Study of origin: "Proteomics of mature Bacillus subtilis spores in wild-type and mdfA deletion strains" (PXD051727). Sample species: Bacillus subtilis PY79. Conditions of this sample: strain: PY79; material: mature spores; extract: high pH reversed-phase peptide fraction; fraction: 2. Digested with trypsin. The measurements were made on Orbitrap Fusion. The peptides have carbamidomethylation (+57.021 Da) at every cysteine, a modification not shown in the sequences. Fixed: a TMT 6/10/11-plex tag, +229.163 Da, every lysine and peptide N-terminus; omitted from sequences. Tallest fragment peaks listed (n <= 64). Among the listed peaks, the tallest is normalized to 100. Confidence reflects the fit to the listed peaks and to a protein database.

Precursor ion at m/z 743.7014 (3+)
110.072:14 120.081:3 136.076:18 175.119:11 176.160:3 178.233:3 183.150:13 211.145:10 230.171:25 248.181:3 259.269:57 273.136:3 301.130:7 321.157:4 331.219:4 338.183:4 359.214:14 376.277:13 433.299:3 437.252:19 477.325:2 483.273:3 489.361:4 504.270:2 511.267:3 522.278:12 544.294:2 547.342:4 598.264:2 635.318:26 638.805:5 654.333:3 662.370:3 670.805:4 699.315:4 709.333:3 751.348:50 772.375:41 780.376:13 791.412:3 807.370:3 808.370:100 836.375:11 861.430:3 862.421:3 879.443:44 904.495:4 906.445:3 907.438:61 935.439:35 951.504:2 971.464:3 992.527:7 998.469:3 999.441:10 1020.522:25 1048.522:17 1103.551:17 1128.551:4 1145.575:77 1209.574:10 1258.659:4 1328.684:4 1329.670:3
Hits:
1) EYNDGVLPLYHM[Oxidation]DVYR (0.99)
Modifications: oxidation on M12 | Formula: C98[13C]4H150N23[15N]O30S | Calculated mass: 2228.0775 Da | Bonds covered: 12 of 15 | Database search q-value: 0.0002 | Protein's organism: Bacillus subtilis | Order taken from the database: N3-D4, P8-L9, M12-D13
Ion assignments: imm H (110.07), imm Y (136.08), y1 (175.12), int. LP-28 (183.15), int. LP (211.15), tag ion (230.17), int. YH-28 (273.14), int. YH (301.13), y2-17 (321.16), a1 (331.22), y2 (338.18), b1 (359.21), y3 (437.25), b2-18 (504.27), int. PLYH (511.27), b2 (522.28), y5-64 (635.32), y5 (699.32), b4 (751.35), y6-64 (772.38), a5 (780.38), b5 (808.37), y6 (836.38), a6 (879.44), b6 (907.44), y7-64 (935.44), a7 (992.53), y7 (999.44), b7 (1020.52), y8-64 (1048.52), y9-64 (1145.58), y9 (1209.57), y10-64 (1258.66)